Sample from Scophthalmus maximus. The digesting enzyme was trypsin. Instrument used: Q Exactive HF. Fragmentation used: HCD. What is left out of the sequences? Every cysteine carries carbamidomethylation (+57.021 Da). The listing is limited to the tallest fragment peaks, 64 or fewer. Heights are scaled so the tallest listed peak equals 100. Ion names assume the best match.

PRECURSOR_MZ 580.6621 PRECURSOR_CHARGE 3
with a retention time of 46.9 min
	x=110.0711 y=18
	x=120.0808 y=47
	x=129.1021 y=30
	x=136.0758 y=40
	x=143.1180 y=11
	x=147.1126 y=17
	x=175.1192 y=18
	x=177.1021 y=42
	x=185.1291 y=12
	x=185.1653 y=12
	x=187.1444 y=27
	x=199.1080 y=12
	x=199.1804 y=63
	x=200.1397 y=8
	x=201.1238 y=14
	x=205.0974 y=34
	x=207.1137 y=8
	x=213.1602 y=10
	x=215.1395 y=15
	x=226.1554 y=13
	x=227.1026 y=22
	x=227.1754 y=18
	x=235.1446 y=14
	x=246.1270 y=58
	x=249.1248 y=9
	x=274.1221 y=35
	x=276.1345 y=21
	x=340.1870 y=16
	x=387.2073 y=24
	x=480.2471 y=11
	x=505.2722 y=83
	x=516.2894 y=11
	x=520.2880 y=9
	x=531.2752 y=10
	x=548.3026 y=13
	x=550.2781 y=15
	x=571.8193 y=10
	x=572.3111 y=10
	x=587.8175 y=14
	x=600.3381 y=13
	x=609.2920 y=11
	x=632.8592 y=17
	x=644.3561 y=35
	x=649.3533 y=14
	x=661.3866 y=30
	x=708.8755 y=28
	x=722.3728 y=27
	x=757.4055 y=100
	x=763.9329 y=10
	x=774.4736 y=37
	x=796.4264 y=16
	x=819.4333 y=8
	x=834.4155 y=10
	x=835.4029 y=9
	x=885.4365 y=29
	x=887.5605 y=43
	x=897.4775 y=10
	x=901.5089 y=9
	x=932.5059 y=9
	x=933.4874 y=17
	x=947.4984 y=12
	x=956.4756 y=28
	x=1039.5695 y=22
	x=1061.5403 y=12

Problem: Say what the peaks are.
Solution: y_1 +R 175.1192 | y_3^2+ +TH 207.1137 | y_4 +H 550.2781 | y_5 +V 649.3533 | y_6 +F 796.4264 | y_7 +H 933.4874 | y_8 +Q 1061.5403 | y_8^2+ 531.2752 | y_9^2+ +I 587.8175 | y_10^2+ +L 644.3561 | y_11^2+ +E 708.8755 | y_12^2+ +P 757.4055 | y_12^3+ 505.2722 | b_2 +IL 227.1754 | a_2 199.1804 | int(LPE) 340.1870 | Imm-H 110.0711 | Imm-F 120.0808

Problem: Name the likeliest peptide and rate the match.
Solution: ILPELIQHFVHTHR (prob. 99%)
Another precursor seems to contribute: GFAYIEFADK/2 at m/z 580.78, with y_1 147.1126 | b_2 205.0974 | b_3 276.1345 | y_4 480.2471 | y_5 609.2920 | y_6 722.3728 | y_7 885.4365 | y_8 956.4756